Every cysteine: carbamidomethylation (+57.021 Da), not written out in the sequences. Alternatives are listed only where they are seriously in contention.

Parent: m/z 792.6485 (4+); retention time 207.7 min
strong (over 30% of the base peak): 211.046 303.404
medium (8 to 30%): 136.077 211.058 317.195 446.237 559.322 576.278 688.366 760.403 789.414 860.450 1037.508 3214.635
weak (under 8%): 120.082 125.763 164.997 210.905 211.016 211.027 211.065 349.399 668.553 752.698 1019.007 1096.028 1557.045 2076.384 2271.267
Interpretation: KQFGDAIYNFQSMQHQIATVATEIEAAR
Assignment confidence: probable
Formula: C139H215N39O44S
Calculated monoisotopic mass: 3166.5506 Da
Matched intensity: 41%
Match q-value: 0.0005
Precursor neutral mass: 3166.565 Da
Order taken from the database: K1-D5, A6-I7, Y8-N9, F10-V20, A26-R28
Fragment assignments: 120.08 [immonium F]; 136.08 [immonium Y]; 317.20 [y3]; 446.24 [y4]; 559.32 [y5]; 576.28 [b5]; 688.37 [y6]; 760.40 [b7]; 789.41 [y7]; 860.45 [y8]; 1037.51 [b9]; 1096.03 [b19-H2O²⁺]

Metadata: Organism of origin: Drosophila melanogaster. Proteins were subjected to digestion with trypsin. Ion dissociation was performed by HCD.